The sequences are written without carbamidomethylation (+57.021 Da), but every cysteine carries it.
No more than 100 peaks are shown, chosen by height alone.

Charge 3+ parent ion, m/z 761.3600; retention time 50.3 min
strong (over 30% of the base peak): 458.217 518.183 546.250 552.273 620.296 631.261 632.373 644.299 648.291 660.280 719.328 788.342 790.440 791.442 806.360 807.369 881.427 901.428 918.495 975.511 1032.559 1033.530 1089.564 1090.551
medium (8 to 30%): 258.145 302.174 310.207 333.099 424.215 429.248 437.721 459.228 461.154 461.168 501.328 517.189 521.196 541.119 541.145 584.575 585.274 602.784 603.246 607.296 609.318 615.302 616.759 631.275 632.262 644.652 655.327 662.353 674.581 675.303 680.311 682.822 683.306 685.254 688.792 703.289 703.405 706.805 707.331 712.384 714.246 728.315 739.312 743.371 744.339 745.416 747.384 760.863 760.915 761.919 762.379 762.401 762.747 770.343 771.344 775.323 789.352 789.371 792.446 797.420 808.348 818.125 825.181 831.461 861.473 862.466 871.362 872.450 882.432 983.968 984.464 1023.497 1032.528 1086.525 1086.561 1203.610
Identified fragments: {"501.328": "y4", "632.373": "y5 +M", "703.405": "y6 +A", "790.440": "y7 +S", "861.473": "y8 +A", "918.495": "y9 +G", "975.511": "y10 +G", "1032.559": "y11 +G", "1089.564": "y12 +G", "1203.610": "y13 +N", "648.291": "b6", "719.328": "b7 +A", "806.360": "b8 +S", "258.145": "y2-NH3", "461.168": "b4-NH3", "517.189": "b5-H2O", "518.183": "b5-NH3", "631.275": "b6-NH3", "788.342": "b8-H2O", "901.428": "b9-H2O", "620.296": "a6", "429.248": "internal AMLI", "789.352": "b8-H2O isotope", "791.442": "y7 isotope", "792.446": "y7 2nd isotope", "807.369": "b8 isotope"}
Top hit: QGEYGLASICNGGGGASAMLIQK
Match confidence: 0.99
Mods: only the fixed ones | Chemical formula: C95H156N28O33S2 | Calculated monoisotopic mass: 2281.0831 Da | Matched intensity: 36% | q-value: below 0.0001 | Stretches of unproven order: Q1-L6, I9-C10, L20-K23

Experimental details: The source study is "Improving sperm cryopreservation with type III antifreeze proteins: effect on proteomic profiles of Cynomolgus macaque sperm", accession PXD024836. The sample: organism: Macaca fascicularis; material: sperm. Protease for the digest: trypsin. Spectra were acquired on timsTOF Pro.